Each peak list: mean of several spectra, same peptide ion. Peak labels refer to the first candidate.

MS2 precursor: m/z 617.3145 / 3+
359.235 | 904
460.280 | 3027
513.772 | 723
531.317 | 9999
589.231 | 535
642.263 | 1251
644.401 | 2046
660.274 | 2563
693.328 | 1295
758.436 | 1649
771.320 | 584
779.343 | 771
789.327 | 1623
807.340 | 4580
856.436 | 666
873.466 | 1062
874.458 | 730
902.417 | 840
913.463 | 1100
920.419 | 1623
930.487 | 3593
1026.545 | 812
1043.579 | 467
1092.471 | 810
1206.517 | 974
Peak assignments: {"y3 +AIR": 359.235, "y4 +T": 460.280, "y5 +A": 531.317, "y6 +I": 644.401, "y7 +N": 758.436, "y8 +D": 873.466, "y9 +G": 930.487, "y10 +L": 1043.579, "b5": 589.231, "b6 +A": 660.274, "b7 +F": 807.340, "b8 +L": 920.419, "b10 +GD": 1092.471, "b11 +N": 1206.517, "y8-NH3": 856.436, "y9-NH3": 913.463, "y10-NH3": 1026.545, "y10-NH3^2+": 513.772, "b6-H2O": 642.263, "b7-H2O": 789.327, "b8-H2O": 902.417, "a7": 779.343, "y8 M+1": 874.458}
Match: EKSDEAFLGDNIATAIR
Posterior probability: 99%
Competing matches: none close
Modified residues: none
Elemental formula: C79H128N22O29
Monoisotopic mass: 1848.9218 Da
Bond coverage: 10 of 16
Order taken from the database: E1-E5, A15-R17

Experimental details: organism=Zea mays. Precursors were fragmented using CID.